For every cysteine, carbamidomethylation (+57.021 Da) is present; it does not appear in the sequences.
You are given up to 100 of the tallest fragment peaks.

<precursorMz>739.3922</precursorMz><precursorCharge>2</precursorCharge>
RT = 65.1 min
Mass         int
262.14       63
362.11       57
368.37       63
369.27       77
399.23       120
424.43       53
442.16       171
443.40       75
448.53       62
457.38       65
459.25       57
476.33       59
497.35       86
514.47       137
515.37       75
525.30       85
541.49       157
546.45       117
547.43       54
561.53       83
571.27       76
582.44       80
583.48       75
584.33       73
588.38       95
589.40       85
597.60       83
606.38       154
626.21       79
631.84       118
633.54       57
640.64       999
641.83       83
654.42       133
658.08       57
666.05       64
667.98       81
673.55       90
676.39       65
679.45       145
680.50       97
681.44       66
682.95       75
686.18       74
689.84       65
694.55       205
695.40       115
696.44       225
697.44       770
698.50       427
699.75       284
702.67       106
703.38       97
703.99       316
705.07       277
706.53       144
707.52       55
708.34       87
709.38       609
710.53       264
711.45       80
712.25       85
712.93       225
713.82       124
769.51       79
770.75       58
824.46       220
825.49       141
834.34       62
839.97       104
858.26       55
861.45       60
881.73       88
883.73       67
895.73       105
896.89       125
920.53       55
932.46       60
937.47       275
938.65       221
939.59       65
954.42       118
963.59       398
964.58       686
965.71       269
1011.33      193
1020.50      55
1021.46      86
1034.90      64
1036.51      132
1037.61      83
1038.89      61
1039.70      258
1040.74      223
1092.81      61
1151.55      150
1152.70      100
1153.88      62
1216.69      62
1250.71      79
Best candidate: VVKDVLDYFHSR
Est. probability: 0.99
Chemical formula: C68H104N18O19
Calculated mass: 1476.7725 Da
Share of listed intensity explained: 29%
Bond coverage: 10 of 11
Order not fixed by the main ion series: S11-R12
Labelled peaks: 262.14 y2 | 399.23 y3 | 442.16 b4 | 541.49 b5 | 546.45 y4 | 547.43 y4 isotope | 640.64 y10(2+) | 654.42 b6 | 689.84 y11(2+) | 709.38 y5 | 710.53 y5 isotope | 769.51 b7 | 824.46 y6 | 825.49 y6 isotope | 920.53 y7-NH3 | 932.46 b8 | 937.47 y7 | 1036.51 y8 | 1037.61 y8 isotope | 1151.55 y9 | 1152.70 y9 isotope | 1216.69 b10

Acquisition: Source organism: Gallus gallus. Sample conditions: strain: Lohmann Tradition laying hens; material: egg vitelline membrane; time: 28 days storage; treatment: storage at 20 °C. Protein cleavage by trypsin. Acquisition was done on LTQ Orbitrap Velos. Fragments were measured at unit resolution, so match them within 0.5 m/z.